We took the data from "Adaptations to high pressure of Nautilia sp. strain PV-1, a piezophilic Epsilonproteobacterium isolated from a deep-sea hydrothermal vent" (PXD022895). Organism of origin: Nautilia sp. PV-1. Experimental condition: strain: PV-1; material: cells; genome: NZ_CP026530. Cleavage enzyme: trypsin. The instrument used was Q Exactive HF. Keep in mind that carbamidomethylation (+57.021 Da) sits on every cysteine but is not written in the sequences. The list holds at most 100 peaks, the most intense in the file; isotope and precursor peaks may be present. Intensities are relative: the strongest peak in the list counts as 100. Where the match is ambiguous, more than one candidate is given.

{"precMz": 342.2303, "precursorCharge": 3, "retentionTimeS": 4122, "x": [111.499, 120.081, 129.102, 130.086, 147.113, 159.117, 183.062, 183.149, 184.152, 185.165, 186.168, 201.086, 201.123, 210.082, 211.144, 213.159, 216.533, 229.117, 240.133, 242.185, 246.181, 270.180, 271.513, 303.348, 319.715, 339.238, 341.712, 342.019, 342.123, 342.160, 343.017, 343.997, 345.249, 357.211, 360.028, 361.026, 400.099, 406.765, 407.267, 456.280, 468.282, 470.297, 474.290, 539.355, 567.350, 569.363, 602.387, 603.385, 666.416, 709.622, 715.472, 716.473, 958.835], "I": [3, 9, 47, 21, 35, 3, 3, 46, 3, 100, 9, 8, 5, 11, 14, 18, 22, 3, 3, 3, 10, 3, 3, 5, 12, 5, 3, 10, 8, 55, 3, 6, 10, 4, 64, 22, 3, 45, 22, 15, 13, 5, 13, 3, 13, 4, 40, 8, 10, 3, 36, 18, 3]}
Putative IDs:
  LVPLKEVVK (confident, 99%)
Mods: none
Intensity explained: 68%
From protein: Acriflavin resistance protein (NAMH_1438, B9L642)
Measured neutral mass: 1023.669 Da
Stretches of unproven order: L1-V2
Assigned peaks: 147.113 [y1] | 246.181 [y2] | 345.249 [y3] | 474.290 [y4] | 602.387 [y5] | 715.472 [y6] | 406.765 [y7^2] | 271.513 [y7^3] | 213.159 [b2] | 129.102 [y1-H2O] | 130.086 [y1-NH3] | 456.280 [y4-H2O] | 185.165 [a2] | 183.149 [int(PL-CO)] | 201.123 [int(EV-CO)] | 211.144 [int(PL)] | 229.117 [int(EV)] | 242.185 [int(LK)] | 339.238 [int(PLK)] | 357.211 [int(KEV)] | 468.282 [int(PLKE)] | 470.297 [int(LKEV)] | 567.350 [int(PLKEV)] | 666.416 [int(PLKEVV)] | 184.152 [int(PL-CO) M+1] | 186.168 [a2 M+1] | 407.267 [y7^2 M+1] | 603.385 [y5 M+1] | 716.473 [y6 M+1]